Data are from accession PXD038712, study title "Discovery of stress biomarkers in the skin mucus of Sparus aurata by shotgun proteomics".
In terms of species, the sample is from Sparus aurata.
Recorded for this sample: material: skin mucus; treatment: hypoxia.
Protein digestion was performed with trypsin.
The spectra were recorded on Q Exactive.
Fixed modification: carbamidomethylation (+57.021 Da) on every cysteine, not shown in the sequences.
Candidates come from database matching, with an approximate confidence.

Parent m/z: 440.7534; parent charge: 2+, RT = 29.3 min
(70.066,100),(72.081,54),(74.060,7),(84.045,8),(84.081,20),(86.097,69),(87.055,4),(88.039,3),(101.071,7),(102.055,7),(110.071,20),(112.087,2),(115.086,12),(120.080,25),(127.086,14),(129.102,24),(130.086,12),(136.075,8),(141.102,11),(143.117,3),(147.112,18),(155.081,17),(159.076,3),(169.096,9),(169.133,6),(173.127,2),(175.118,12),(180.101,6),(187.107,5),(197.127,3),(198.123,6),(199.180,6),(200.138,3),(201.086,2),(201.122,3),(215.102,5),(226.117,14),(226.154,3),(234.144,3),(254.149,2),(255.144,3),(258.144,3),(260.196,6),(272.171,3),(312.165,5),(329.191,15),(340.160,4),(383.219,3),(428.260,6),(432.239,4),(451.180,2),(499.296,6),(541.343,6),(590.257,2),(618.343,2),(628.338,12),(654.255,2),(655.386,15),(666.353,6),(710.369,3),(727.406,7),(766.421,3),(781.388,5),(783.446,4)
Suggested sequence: PQNLVPGR, 0.90
Chemical formula: C38H65N13O11 | Calculated monoisotopic mass: 879.4926 Da | Error: -0.5 ppm | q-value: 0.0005 | From protein: dipeptidyl-peptidase IV (DPP9, A0A671VDL2) | Position in protein: 697-704 | Organism: Sparus aurata | Measured neutral mass: 879.492 Da
Peak identities:
imm(P): 70.066
imm(V): 72.081
imm(Q-NH3): 84.045
imm(L/I): 86.097
imm(N): 87.055
imm(Q): 101.071
imm(R-NH3): 112.087
int(PG-CO): 127.086
int(PG): 155.081
int(VP-CO): 169.133
y1: 175.118
int(VP): 197.127
a2: 198.123
b2: 226.117
int(VPG): 254.149
a3: 312.165
y3: 329.191
b3: 340.160
y4: 428.260
prec-NH3++: 432.239
y5: 541.343
y6: 655.386
y7-NH3: 766.421
y7: 783.446